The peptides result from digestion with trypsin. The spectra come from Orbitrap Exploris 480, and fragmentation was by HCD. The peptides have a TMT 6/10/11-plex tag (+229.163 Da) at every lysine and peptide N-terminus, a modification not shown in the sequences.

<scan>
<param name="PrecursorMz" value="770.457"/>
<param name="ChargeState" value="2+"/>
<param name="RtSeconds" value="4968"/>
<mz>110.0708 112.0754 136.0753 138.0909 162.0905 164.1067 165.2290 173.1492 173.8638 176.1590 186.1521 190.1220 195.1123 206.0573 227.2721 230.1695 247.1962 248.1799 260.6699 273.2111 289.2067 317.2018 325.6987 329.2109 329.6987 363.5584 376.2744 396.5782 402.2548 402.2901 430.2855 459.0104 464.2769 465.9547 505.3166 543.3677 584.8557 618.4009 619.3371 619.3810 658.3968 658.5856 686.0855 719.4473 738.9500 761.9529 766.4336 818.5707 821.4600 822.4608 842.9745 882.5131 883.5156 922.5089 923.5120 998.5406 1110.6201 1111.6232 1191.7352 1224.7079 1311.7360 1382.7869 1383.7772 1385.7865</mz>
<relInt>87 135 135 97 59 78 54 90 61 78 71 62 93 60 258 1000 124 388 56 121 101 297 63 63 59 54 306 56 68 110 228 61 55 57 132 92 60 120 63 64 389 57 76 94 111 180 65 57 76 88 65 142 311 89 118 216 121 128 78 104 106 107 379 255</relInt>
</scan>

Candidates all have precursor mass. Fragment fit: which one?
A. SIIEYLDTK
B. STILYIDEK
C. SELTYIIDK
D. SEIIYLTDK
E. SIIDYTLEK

Which one? E, SIIDYTLEK.

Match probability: 99%
Explained peaks: 230.1695 -> tag ion, 658.3968 -> b4, 376.2744 -> y1, 317.2018 -> b1, 430.2855 -> b2, 882.5131 -> y5, 136.0753 -> immonium Y, 505.3166 -> y2, 1111.6232 -> y7+i, 1110.6201 -> y7, 618.4009 -> y3, 402.2901 -> a2, 289.2067 -> a1, 719.4473 -> y4, 543.3677 -> b3, 922.5089 -> b6, 821.4600 -> b5